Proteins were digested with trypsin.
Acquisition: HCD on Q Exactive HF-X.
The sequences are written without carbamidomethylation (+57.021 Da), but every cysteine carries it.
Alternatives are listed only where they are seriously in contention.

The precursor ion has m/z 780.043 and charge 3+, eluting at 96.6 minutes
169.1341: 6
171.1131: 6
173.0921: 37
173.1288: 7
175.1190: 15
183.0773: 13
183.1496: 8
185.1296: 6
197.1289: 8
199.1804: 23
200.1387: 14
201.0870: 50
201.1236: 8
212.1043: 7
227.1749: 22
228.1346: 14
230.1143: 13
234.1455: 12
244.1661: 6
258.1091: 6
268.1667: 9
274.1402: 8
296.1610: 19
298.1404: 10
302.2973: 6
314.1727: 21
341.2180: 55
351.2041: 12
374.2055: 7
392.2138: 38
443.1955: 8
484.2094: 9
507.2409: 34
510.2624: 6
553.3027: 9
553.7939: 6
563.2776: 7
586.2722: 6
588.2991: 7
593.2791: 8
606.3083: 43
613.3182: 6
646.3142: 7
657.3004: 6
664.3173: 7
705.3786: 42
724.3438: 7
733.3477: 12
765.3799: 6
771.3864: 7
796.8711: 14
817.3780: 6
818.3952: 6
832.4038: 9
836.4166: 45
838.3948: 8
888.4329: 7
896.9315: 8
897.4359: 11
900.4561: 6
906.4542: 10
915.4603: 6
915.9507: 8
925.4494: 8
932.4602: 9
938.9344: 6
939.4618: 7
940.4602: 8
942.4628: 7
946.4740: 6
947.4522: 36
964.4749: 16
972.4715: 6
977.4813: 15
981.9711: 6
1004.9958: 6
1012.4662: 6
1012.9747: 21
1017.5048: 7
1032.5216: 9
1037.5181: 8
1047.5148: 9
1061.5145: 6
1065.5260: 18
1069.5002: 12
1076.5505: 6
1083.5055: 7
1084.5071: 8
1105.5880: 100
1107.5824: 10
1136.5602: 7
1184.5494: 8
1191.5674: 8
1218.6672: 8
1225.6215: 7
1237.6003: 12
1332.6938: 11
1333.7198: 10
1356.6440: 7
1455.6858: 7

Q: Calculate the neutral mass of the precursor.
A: With 1.00728 as the proton mass, (m/z − 1.00728) × 3 = 2337.107 Da.

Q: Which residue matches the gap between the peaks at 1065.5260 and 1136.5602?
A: Gap: 71.0342 | Match: alanine (A) | Residue mass: 71.0371

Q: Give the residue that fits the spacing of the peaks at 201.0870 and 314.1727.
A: The gap equals 113.0857 and corresponds to leucine or isoleucine (L/I), which has a residue mass of 113.0841.

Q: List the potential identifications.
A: EALMTTVHAM(+15.99)TATQMVVDGTSK
Conf.: secure, 98%

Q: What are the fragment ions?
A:
234.1455	y2+ +SK
392.2138	y4+ +GT
507.2409	y5+ +D
606.3083	y6+ +V
705.3786	y7+ +V
836.4166	y8+ +M
964.4749	y9+ +Q
1065.5260	y10+ +T
1136.5602	y11+ +A
1237.6003	y12+ +T
1455.6858	y14+ +AM(+15.99)
796.8711	y15++ +H
896.9315	y17++ +TV
947.4522	y18++ +T
1012.9747	y19++ +M
201.0870	b2+ +EA
314.1727	b3+ +L
817.3780	b15++
374.2055	y4-H2O+
588.2991	y6-H2O+
946.4740	y9-H2O+
1047.5148	y10-H2O+
915.4603	y18-CH4SO++
938.9344	y18-NH3++
183.0773	b2-H2O+
296.1610	b3-H2O+
1083.5055	b10-H2O+
1184.5494	b11-H2O+
1356.6440	b13-H2O+
173.0921	a2+
173.1288	internal-TV-CO
185.1296	internal-AL
201.1236	internal-TV
212.1043	internal-TQ-H2O
230.1143	internal-TQ
274.1402	internal-TAT
897.4359	y17++ 13C
1084.5071	b10-H2O+ 13C